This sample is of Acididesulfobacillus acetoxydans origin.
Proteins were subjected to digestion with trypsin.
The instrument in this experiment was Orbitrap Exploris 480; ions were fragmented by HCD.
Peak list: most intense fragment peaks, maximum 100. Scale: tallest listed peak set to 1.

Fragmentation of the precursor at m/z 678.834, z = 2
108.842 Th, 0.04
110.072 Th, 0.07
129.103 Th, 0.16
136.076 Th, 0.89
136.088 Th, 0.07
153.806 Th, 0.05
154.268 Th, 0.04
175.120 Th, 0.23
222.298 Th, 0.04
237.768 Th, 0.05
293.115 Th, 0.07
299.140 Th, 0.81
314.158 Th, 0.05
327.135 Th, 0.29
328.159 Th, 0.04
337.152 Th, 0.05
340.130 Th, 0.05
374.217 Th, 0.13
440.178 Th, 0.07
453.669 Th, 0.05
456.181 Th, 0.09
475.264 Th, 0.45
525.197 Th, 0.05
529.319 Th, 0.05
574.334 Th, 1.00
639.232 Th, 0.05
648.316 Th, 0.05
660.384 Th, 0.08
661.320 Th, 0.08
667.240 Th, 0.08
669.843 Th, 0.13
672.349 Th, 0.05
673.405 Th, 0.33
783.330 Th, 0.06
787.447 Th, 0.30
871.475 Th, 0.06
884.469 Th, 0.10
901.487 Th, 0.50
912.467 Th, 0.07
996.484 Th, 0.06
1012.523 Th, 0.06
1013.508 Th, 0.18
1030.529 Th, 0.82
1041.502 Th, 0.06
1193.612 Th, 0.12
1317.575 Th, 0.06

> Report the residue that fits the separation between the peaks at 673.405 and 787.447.
gap=114.042; residue=asparagine (N); residue mass=114.043

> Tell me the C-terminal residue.
The residue is arginine (R).

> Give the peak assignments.
mz,ion
175.120,y1
374.217,y3
475.264,y4
574.334,y5
673.405,y6
787.447,y7
901.487,y8
1030.529,y9
1193.612,y10
327.135,b2
456.181,b3
783.330,b6
884.469,y8-NH3
1012.523,y9-H2O
1013.508,y9-NH3
667.240,b5-NH3
299.140,a2
293.115,internal YE
136.076,imm Y

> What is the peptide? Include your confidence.
#1 YYENNVVTAQR 0.99

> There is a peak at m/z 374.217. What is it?
m/z 374.217, ion y3, the last 3 residues (AQR), charge 1+.

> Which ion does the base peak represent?
m/z 574.334 = y5; the last 5 residues (VTAQR), charge 1+.